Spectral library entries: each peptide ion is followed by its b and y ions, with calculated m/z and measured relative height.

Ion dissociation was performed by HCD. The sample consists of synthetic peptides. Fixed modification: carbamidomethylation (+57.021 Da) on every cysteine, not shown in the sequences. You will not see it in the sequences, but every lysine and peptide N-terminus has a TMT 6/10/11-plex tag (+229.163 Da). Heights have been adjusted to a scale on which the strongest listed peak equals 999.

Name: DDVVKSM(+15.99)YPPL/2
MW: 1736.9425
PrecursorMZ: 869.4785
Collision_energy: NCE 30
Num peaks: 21
229.155 250 y2
326.207 999 y3
345.197 90 b1
460.224 190 b2
489.271 40 y4
508.313 80 b5^2
551.829 110 b6^2
559.292 70 b3
625.347 280 b7^2
658.361 70 b4
706.878 679 b8^2
755.405 220 b9^2
803.931 10 b10^2
1015.619 50 b5
1080.596 20 y7
1102.651 40 b6
1179.665 10 y8
1249.686 50 b7
1278.733 20 y9
1393.760 10 y10
1412.750 130 b8

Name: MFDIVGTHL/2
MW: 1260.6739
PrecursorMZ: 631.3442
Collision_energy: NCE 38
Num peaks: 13
269.161 629 y2
361.211 150 b1
370.208 70 y3
427.230 80 y4
508.279 90 b2
526.298 50 y5
565.797 30 b8^2
623.306 999 b3
639.382 20 y6
736.390 549 b4
835.459 240 b5
892.480 310 b6
993.528 160 b7

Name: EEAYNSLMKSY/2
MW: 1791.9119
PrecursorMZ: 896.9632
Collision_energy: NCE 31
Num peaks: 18
359.213 363 b1
488.255 636 b2
559.292 454 b3
626.371 454 y3
722.356 454 b4
757.412 545 y4
762.910 999 b9^2
806.426 636 b10^2
836.399 454 b5
870.496 182 y5
923.431 454 b6
957.528 363 y6
1036.515 545 b7
1071.571 454 y7
1167.555 363 b8
1234.634 454 y8
1305.671 454 y9
1434.714 454 y10

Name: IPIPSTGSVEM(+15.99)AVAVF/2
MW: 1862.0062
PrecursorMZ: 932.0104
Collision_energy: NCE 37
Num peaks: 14
166.086 30 y1
265.155 30 y2
343.254 350 b1
440.307 50 b2
553.391 999 b3
650.444 10 b4
737.476 120 b5
838.524 110 b6
895.545 120 b7
982.577 210 b8
1081.646 230 b9
1210.688 140 b10
1357.724 20 b11
1428.761 30 b12

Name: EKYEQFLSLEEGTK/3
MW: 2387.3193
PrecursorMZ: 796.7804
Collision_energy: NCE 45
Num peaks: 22
358.739 110 b2^2
359.213 310 b1
376.276 440 y1
440.271 140 b3^2
477.323 180 y2
504.792 899 b4^2
534.345 529 y3
568.821 999 b5^2
642.355 430 b6^2
663.387 310 y4
698.897 130 b7^2
716.471 160 b2
742.414 40 b8^2
792.430 230 y5
879.534 100 b3
905.514 90 y6
992.546 150 y7
1008.577 230 b4
1105.630 40 y8
1136.635 190 b5
1283.704 50 b6
1396.788 10 b7

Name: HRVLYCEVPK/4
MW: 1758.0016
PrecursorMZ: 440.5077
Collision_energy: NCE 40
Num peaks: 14
237.168 220 y2^2
262.169 110 b2^2
311.703 60 b3^2
367.229 30 b1
368.245 220 b4^2
376.276 430 y1
449.777 260 b5^2
473.328 999 y2
523.330 20 b2
529.792 200 b6^2
594.313 110 b7^2
622.399 10 b3
735.483 40 b4
898.546 40 b5

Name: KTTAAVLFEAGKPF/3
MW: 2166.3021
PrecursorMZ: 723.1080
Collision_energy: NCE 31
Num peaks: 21
263.139 326 y2
395.265 43 b3^2
430.784 65 b4^2
466.302 326 b5^2
512.787 22 y7^2
515.837 825 b6^2
572.379 999 b7^2
620.397 43 y3
645.913 369 b8^2
677.418 326 y4
710.434 565 b9^2
745.953 239 b10^2
748.456 282 y5
774.464 65 b11^2
877.498 174 y6
931.598 43 b5
953.092 195 b12^2
1024.567 174 y7
1030.666 65 b6
1137.651 87 y8
1143.750 65 b7

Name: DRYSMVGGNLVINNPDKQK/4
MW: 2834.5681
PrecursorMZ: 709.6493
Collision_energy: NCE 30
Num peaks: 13
345.197 143 b1
376.276 285 y1
431.300 999 y3^2
537.340 714 y5^2
594.361 285 y6^2
605.298 999 b9^2
651.383 714 y7^2
661.840 999 b10^2
707.925 999 y8^2
711.374 856 b11^2
757.459 285 y9^2
767.916 285 b12^2
824.938 143 b13^2

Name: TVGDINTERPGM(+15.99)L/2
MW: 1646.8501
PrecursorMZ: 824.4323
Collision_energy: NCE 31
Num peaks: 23
279.137 40 y2
331.218 450 b1
336.159 20 y3
430.286 300 b2
433.212 250 y4
487.308 80 b3
589.313 100 y5
602.335 999 b4
608.330 629 b9^2
685.367 40 b11^2
715.419 150 b5
718.355 30 y6
758.885 140 b12^2
819.403 20 y7
829.462 120 b6
930.509 70 b7
933.446 70 y8
1046.530 260 y9
1059.552 180 b8
1161.557 20 y10
1215.653 30 b9
1218.578 110 y11
1317.647 90 y12

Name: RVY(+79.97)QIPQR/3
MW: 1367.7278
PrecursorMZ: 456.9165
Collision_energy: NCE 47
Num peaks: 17
175.119 939 y1
193.639 310 b1^2
200.619 80 y3^2
243.174 140 b2^2
303.178 230 y2
364.688 420 b3^2
386.271 110 b1
400.230 999 y3
428.718 619 b4^2
485.260 30 b5^2
485.340 40 b2
513.314 110 y4
641.373 50 y5
728.369 160 b3
856.428 110 b4
884.403 20 y6
983.471 30 y7

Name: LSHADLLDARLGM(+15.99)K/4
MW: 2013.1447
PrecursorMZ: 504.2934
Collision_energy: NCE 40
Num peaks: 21
284.176 519 b3^2
319.695 90 b4^2
343.254 230 b1
376.276 120 y1
377.208 999 b5^2
430.286 739 b2
433.750 80 b6^2
460.781 150 y6^2
490.292 10 b7^2
518.295 60 y7^2
547.806 60 b8^2
567.345 180 b3
574.837 50 y8^2
580.333 30 y3
631.379 40 y9^2
638.382 20 b4
688.892 40 y10^2
693.417 60 y4
724.411 20 y11^2
753.409 110 b5
866.493 10 b6

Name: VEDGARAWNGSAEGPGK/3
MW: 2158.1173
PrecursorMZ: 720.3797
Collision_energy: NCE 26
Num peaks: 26
265.679 120 y3^2
294.189 40 y4^2
329.239 360 b1
376.276 300 y1
429.238 180 b6^2
433.297 190 y2
458.281 190 b2
530.350 470 y3
573.308 699 b3
587.371 909 y4
614.817 60 b9^2
630.330 130 b4
686.844 130 b11^2
701.367 170 b5
716.414 240 y5
722.363 120 b12^2
786.884 340 b13^2
793.915 999 y14^2
815.395 180 b14^2
851.429 120 y15^2
915.950 310 y16^2
931.505 210 y8
1045.548 120 y9
1231.627 70 y10
1285.649 60 b10
1572.760 100 b13